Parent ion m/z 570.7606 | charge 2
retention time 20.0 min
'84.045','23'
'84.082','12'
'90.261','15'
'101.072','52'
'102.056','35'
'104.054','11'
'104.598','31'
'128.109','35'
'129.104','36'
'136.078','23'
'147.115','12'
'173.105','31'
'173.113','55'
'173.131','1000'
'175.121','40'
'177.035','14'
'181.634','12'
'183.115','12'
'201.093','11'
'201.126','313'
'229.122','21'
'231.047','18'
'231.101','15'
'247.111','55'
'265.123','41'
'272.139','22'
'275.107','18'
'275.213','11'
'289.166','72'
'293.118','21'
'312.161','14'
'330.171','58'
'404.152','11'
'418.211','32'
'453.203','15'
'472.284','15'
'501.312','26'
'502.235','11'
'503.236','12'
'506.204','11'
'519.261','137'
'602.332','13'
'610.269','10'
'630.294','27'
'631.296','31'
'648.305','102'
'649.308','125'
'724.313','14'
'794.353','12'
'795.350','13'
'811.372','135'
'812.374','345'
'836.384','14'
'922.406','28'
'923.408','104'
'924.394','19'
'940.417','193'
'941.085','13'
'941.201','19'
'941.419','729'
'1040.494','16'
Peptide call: TVEYETENR
Estimated confidence: 99%
Molecular formula: C47H73N13O20
Calculated mass: 1139.5095 Da
Share of listed intensity explained: 55%
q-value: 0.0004
Measured neutral mass: 1139.507 Da
Order taken from the database: T1-V2
Fragment ions: 173.131 (a2) | 201.126 (b2) | 940.417 (y7) | 519.261 (y4) | 811.372 (y6) | 648.305 (y5) | 289.166 (y2) | 330.171 (b3) | 265.123 (int(EY-CO)) | 175.121 (y1) | 102.056 (immonium E) | 418.211 (y3) | 922.406 (y7-H2O) | 630.294 (y5-H2O) | 136.078 (immonium Y) | 84.045 (immonium E-H2O) | 272.139 (y2-NH3) | 229.122 (int(VE)) | 293.118 (int(EY)) | 275.107 (int(EY-H2O)) | 231.101 (int(ET)) | 312.161 (b3-H2O) | 183.115 (b2-H2O) | 502.235 (y4-NH3)

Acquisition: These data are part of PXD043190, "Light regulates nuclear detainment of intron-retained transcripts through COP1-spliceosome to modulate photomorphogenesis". Species of origin: Arabidopsis thaliana. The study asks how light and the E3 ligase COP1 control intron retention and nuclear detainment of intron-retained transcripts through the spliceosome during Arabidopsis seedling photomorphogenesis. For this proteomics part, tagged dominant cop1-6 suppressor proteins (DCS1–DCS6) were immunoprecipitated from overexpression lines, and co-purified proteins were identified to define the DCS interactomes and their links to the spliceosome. Sample conditions: genotype: DCS2 overexpression (YFP tag); treatment: immunoprecipitation bait DCS2 (YFP tag). Digest: trypsin. Acquisition: HCD on Orbitrap Fusion.